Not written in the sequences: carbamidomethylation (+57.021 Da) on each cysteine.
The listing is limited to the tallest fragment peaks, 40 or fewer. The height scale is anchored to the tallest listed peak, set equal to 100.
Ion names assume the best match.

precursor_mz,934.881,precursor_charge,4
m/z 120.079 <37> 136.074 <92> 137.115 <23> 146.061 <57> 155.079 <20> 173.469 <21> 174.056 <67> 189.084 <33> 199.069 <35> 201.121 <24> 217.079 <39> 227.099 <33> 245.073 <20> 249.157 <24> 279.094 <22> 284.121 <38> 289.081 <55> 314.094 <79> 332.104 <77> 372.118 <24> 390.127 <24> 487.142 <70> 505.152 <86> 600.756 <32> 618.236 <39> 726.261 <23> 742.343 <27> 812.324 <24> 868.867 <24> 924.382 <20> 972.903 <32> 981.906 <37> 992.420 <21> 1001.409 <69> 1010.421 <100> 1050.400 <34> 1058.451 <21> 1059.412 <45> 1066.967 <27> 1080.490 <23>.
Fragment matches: no ion series assigned
Best hit: not identified
Observed mass: 3735.495 Da

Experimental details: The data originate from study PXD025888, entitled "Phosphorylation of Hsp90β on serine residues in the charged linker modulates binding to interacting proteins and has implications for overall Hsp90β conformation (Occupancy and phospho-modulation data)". The sample originates from Homo sapiens. Instrument: Orbitrap Fusion.